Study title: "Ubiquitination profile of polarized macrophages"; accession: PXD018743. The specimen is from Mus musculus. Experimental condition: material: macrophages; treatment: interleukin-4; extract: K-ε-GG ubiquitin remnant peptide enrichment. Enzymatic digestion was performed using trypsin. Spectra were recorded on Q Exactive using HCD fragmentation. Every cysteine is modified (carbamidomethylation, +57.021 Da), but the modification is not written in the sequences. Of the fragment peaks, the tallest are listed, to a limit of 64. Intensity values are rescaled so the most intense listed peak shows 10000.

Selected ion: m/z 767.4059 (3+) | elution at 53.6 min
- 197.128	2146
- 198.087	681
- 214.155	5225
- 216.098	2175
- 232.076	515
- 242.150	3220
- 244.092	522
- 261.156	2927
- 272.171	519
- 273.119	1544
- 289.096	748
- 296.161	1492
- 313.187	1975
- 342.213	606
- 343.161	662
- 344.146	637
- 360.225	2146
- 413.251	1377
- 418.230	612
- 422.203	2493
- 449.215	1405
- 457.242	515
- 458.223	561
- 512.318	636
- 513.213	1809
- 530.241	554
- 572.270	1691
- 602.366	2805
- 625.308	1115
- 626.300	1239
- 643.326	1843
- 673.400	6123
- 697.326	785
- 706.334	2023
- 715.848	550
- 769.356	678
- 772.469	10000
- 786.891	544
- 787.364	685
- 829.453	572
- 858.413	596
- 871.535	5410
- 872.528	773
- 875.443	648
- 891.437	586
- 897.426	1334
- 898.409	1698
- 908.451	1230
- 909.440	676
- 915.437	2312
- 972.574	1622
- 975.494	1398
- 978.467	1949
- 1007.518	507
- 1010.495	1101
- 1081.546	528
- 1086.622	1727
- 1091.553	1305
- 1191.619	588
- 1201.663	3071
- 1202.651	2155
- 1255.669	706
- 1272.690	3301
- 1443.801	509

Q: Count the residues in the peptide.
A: Number of residues: 21.

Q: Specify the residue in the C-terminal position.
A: K (lysine).

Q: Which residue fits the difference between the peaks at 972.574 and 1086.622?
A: The step is 114.048; asparagine (N) has residue mass 114.043 and matches it.

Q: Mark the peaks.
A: [(261.156, "y2"), (360.225, "y3"), (602.366, "y4"), (673.400, "y5"), (772.469, "y6"), (871.535, "y7"), (972.574, "y8"), (1086.622, "y9"), (1201.663, "y10"), (1272.690, "y11"), (829.453, "y15++"), (242.150, "b2"), (313.187, "b3"), (530.241, "b5"), (643.326, "b6"), (858.413, "b8"), (915.437, "b9"), (342.213, "y3-H2O"), (1255.669, "y11-NH3"), (296.161, "b3-NH3"), (513.213, "b5-NH3"), (625.308, "b6-H2O"), (626.300, "b6-NH3"), (897.426, "b9-H2O"), (898.409, "b9-NH3"), (1010.495, "b10-H2O"), (1081.546, "b11-H2O"), (214.155, "a2"), (198.087, "internal SQ-H2O"), (216.098, "internal SQ"), (232.076, "internal AC"), (273.119, "internal SQG"), (289.096, "internal ACG"), (413.251, "internal VAK[+114.0429]"), (512.318, "internal VVAK[+114.0429]")]

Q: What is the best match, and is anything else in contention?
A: QIACGISQGLADNTVVAK[+114.0429]VNK
Match probability: 99%
Alternatives: none in contention

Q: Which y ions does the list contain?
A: y2, y3, y4, y5, y6, y7, y8, y9, y10, y11 and y15.

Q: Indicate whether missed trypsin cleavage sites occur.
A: No missed cleavages.

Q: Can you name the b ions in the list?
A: b2, b3, b5, b6, b8 and b9.

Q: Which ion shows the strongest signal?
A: The peak at m/z 772.469 is assigned to y6, which represents the last 6 residues (VAKVNK), charge 1+.